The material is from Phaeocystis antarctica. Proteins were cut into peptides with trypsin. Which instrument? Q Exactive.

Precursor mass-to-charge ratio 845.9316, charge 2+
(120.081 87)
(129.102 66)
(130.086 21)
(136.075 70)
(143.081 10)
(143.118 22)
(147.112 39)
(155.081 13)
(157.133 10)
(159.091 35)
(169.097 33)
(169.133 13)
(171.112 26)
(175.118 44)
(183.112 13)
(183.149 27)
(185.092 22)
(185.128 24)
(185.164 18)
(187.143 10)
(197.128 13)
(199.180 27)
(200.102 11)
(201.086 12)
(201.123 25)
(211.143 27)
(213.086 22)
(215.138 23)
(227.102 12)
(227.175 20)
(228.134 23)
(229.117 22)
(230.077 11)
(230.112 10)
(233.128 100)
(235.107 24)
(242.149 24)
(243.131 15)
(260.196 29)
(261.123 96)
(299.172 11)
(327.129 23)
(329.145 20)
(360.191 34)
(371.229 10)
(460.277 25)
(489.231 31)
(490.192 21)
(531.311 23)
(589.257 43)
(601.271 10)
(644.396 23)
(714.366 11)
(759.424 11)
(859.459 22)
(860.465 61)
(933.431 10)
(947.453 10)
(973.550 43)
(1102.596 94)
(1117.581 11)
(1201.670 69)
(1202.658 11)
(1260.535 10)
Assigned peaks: y10 1102.596, imm Y 136.075, y11 1201.670, y1-H2O 129.102, y8 860.465, y9 973.550, b6 589.257, y1 147.112, internal PYV 360.191, internal PYVE 489.231, y2 260.196, y4 460.277, y5 531.311, b4 327.129, y6 644.396, y1-NH3 130.086, b5 490.192, y7 759.424, b3 230.077, y3-H2O 371.229
Proposed sequence: GGDPYVELTDLAAELK - 0.99
Mods: none
Formula: C75H119N17O27
Precursor error: +1.5 ppm
Intensity explained: 42%
Backbone bonds with an ion: 12 of 15
Observed mass: 1689.849 Da
Order not fixed by the main ion series: G1-D3, A13-E14